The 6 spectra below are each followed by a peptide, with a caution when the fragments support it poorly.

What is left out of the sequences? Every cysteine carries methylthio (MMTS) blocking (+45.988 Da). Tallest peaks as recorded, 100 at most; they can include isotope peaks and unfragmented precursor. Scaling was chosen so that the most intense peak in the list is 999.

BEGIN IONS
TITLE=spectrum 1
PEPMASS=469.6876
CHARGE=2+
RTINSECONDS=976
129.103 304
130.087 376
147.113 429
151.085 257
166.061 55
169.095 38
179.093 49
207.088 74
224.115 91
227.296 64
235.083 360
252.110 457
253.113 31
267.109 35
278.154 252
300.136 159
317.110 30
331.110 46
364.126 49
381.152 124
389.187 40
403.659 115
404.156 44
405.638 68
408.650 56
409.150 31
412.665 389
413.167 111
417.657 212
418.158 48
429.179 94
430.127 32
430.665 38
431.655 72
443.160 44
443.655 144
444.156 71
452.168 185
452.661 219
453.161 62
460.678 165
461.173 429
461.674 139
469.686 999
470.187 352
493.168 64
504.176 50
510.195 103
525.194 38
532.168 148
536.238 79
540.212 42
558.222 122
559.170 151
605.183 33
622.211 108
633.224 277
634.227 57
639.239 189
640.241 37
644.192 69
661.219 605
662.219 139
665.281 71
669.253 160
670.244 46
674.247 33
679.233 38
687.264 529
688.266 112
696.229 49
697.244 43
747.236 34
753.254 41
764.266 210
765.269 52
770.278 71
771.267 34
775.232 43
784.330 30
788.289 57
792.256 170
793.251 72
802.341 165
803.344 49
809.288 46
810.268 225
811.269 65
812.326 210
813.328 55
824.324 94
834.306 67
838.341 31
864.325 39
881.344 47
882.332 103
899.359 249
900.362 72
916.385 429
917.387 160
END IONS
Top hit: NHEEEMK + a sodium ion in place of a proton (+21.982 Da) (site open)
ID confidence: 90%
Organism: Homo sapiens | Neutral mass: 937.361 Da
Annotation:
mz,ion
469.69,prec++
661.22,b5+
687.26,y5+
252.11,b2+
461.17,prec-NH3++
147.11,y1+
412.67,y6++
130.09,y1-NH3+
235.08,b2-NH3+
470.19,prec++ isotope
129.10,y1-H2O+
633.22,a5+
278.15,y2+
764.27,a6+
792.26,b6+
460.68,prec-H2O++
669.25,y5-H2O+
662.22,b5+ isotope
461.67,prec-NH3++ isotope
381.15,b3+
558.22,y4+
403.66,y6-H2O++
688.27,y5+ isotope
413.17,y6++ isotope
510.20,b4+
429.18,y3+
824.32,y6+
224.12,a2+
644.19,b5-NH3+
493.17,b4-NH3+
634.23,a5+ isotope
765.27,a6+ isotope
364.13,b3-NH3+
331.11,b5++
670.24,y5-NH3+
404.16,y6-NH3++
775.23,b6-NH3+
540.21,y4-H2O+
267.11,internal HE
253.11,b2+ isotope

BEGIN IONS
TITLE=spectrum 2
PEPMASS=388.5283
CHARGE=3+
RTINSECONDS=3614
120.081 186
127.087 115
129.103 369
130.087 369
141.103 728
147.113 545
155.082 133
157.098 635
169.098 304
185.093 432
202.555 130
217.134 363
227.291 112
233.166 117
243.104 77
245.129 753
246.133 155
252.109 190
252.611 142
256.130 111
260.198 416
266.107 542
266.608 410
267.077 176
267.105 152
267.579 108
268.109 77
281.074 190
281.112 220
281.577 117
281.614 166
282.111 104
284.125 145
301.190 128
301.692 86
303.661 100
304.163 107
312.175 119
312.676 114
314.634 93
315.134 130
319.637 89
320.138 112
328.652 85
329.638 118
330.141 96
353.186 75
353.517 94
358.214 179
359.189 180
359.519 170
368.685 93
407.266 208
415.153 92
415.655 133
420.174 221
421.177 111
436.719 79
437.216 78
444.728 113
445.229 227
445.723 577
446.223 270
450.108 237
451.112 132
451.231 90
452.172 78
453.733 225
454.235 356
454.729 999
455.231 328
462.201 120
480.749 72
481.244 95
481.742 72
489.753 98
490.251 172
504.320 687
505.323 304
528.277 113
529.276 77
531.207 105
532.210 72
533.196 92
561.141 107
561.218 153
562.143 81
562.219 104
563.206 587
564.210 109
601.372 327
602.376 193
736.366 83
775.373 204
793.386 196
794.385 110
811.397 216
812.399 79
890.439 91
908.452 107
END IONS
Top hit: SPAPGEPPFIK + an aluminium ion in place of three protons (+23.958 Da) (site open)
ID confidence: 90%
Neutral mass: 1162.563 Da
Annotation:
mz,ion
454.73,y8++
245.13,internal PF
141.10,internal PA-CO
504.32,y4+
157.10,a2+
563.21,b6+
445.72,y8-H2O++
147.11,y1+
185.09,b2+
260.20,y2+
129.10,y1-H2O+
130.09,y1-NH3+
217.13,internal PF-CO
455.23,y8++ isotope
601.37,y5+
505.32,y4+ isotope
169.10,internal PA
446.22,y8-H2O++ isotope
811.40,y7+
407.27,y3+
793.39,y7-H2O+
602.38,y5+ isotope
120.08,imm(F)
358.21,internal PFI
490.25,y9++
359.52,y10+++
246.13,internal PF isotope
155.08,internal PG
301.19,y5++
127.09,internal PG-CO
256.13,b3+
794.39,y7-H2O+ isotope
564.21,b6+ isotope
908.45,y8+
481.24,y9-H2O++
368.69,y6-H2O++
890.44,y8-H2O+
301.69,y5++ isotope
736.37,y6-H2O+
812.40,y7+ isotope
353.19,b4+
481.74,y9-H2O++ isotope

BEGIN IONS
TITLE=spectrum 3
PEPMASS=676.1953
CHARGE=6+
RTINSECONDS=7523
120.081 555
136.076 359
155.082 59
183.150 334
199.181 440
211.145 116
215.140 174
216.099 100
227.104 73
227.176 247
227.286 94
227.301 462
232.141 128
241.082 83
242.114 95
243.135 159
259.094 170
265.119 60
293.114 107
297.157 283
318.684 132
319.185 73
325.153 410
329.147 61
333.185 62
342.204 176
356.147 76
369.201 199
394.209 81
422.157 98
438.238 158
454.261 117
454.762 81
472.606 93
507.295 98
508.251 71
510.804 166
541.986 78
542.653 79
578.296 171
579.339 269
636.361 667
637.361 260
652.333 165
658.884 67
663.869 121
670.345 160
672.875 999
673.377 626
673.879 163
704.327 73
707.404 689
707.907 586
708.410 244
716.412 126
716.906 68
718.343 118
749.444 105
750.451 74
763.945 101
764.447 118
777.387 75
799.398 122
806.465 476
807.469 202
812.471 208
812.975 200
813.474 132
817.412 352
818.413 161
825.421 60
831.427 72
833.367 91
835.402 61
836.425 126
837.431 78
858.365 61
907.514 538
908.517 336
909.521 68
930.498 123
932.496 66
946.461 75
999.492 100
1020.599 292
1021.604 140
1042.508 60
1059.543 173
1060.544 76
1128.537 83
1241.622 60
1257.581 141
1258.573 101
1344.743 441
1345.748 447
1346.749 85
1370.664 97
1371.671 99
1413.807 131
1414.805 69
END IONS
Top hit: LLDPGSSFLELSQLAGHELYEEPLPS[Dehydrated]GGIITGIGPIHGR
ID confidence: 85%
Modifications: dehydration on S26 | Monoisotopic mass: 4051.1055 Da | Intensity explained: 66% | Organism: Arabidopsis thaliana | Neutral mass: 4051.128 Da
Annotation:
mz,ion
707.40,y15++
636.36,y6+
707.91,y15++ isotope
120.08,imm(F)
907.51,y9+
806.47,y8+
199.18,a2+
136.08,imm(Y)
817.41,b8+
908.52,y9+ isotope
183.15,internal PL-CO
1020.60,y10+
297.16,internal S[Dehydrated]GGI
579.34,y5+
637.36,y6+ isotope
227.18,b2+
708.41,y15++ 2nd isotope
812.47,y17++
807.47,y8+ isotope
812.98,y17++ isotope
369.20,y3+
342.20,b3+
215.14,internal IT
1059.54,b10+
259.09,internal EE
510.80,y10++
652.33,b7-H2O+
818.41,b8+ isotope
670.35,b7+
243.14,internal LE
1021.60,y10+ isotope
813.47,y17++ 2nd isotope
318.68,y6++
1413.81,y15+
232.14,y2+
930.50,b9+
799.40,b8-H2O+
764.45,y16++ isotope
454.26,y9++
211.15,internal PL
293.11,internal YE
749.44,y7+
763.95,y16++
216.10,internal SQ
422.16,internal YEE
507.30,internal PS[Dehydrated]GGII
242.11,internal PGS
241.08,internal EE-H2O
394.21,internal PS[Dehydrated]GGI
454.76,y9++ isotope
541.99,y17+++
1060.54,b10+ isotope
356.15,internal EEP
750.45,y7+ isotope
319.19,y6++ isotope
227.10,internal EP
1414.81,y15+ isotope
909.52,y9+ 2nd isotope
658.88,y14++
329.15,internal PGSS
265.12,internal YE-CO
155.08,internal PG

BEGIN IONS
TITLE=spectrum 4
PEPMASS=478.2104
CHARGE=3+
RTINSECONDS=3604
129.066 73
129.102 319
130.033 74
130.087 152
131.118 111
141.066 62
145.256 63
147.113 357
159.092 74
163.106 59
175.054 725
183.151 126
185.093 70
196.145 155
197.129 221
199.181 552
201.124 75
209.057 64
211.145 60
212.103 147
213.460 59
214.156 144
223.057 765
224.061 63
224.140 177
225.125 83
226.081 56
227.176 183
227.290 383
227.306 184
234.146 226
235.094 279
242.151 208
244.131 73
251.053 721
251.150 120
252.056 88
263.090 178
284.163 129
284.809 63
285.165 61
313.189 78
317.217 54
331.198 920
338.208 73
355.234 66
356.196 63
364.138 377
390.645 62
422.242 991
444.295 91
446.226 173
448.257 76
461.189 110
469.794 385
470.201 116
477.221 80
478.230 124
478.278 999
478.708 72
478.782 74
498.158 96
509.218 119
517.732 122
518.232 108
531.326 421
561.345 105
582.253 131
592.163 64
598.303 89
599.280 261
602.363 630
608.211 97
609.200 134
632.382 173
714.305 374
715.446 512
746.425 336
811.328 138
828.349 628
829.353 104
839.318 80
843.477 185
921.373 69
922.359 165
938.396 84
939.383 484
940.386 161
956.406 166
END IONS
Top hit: TCLLQNDH[Oxidation]DPSK
ID confidence: 90%
Modifications: oxidation on H8 | Monoisotopic mass: 1431.6123 Da | Intensity explained: 37% | Neutral mass: 1431.609 Da
Annotation:
mz,ion
331.20,y3+
223.06,a2+
251.05,b2+
828.35,y7+
939.38,y8-NH3+
364.14,b3+
714.31,y6+
147.11,y1+
129.10,y1-H2O+
599.28,y5+
234.15,y2+
446.23,y4+
956.41,y8+
940.39,y8-NH3+ isotope
130.09,y1-NH3+
811.33,y7-NH3+
582.25,y5-NH3+
829.35,y7+ isotope
498.16,internal NDH[Oxidation]D
252.06,b2+ isotope
938.40,y8-H2O+
313.19,y3-H2O+
355.23,internal LLQ
224.06,a2+ isotope
356.20,internal LQN

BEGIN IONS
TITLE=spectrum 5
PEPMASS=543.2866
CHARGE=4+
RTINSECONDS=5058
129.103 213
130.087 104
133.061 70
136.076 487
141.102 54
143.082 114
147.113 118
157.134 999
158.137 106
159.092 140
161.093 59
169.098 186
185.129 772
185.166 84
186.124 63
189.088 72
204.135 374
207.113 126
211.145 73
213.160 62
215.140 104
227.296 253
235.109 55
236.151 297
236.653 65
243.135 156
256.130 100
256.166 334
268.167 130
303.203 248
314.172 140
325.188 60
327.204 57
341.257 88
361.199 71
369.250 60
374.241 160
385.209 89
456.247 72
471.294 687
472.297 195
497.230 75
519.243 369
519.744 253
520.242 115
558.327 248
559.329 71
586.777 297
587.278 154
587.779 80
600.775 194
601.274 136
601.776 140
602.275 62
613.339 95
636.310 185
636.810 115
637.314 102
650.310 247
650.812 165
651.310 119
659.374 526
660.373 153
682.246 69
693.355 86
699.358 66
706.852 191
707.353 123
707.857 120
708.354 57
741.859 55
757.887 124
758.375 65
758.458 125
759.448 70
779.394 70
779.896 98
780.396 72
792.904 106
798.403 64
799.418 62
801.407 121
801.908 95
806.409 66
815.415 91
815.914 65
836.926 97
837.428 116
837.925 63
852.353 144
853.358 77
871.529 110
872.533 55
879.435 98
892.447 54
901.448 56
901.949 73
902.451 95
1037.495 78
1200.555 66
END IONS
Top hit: no peptide assigned
Neutral mass: 2169.117 Da

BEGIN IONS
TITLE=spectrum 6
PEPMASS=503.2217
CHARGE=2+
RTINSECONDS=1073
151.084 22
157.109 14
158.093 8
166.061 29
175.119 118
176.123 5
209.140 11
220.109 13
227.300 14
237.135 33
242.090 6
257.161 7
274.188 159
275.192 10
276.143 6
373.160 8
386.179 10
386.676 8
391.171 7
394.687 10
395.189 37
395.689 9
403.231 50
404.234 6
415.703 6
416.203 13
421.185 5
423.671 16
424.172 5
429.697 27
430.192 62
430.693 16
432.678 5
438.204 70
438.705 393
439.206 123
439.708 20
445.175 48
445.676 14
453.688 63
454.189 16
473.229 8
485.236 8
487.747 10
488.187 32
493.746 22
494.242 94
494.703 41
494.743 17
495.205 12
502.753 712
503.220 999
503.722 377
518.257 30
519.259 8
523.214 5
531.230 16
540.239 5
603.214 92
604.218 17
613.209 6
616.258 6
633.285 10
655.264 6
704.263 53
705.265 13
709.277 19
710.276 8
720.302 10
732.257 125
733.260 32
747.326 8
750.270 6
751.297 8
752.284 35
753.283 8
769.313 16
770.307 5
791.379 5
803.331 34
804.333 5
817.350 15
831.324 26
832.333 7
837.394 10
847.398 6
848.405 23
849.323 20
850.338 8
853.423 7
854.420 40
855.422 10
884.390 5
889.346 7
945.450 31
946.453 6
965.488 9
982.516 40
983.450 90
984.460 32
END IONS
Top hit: VHNDDEVR, carrying a sodium ion in place of a proton (+21.982 Da) at an undetermined site
ID confidence: 90%
Neutral mass: 1004.429 Da
Annotation:
mz,ion
503.22,prec++
503.72,prec++ isotope
274.19,y2+
732.26,b6+
175.12,y1+
603.21,b5+
453.69,y7++
704.26,a6+
403.23,y3+
445.18,y7-NH3++
752.28,y6-NH3+
803.33,a7+
237.14,b2+
733.26,b6+ isotope
488.19,b4+
518.26,y4+
831.32,b7+
604.22,b5+ isotope
769.31,y6+
454.19,y7++ isotope
445.68,y7-NH3++ isotope
157.11,y1-H2O+
705.27,a6+ isotope
209.14,a2+
275.19,y2+ isotope
753.28,y6-NH3+ isotope
751.30,y6-H2O+
158.09,y1-NH3+
519.26,y4+ isotope
257.16,y2-NH3+
889.35,y7-NH3+
832.33,b7+ isotope
404.23,y3+ isotope
655.26,y5+
804.33,a7+ isotope
176.12,y1+ isotope

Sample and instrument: Species: Arabidopsis thaliana. Sample conditions: strain: Col-0; material: seedlings, 7-day-old; extract: streptavidin pull-down of biotinylated proteins, on-bead trypsin digest. The digesting enzyme was trypsin. Instrument and fragmentation method: Orbitrap Exploris 480, HCD.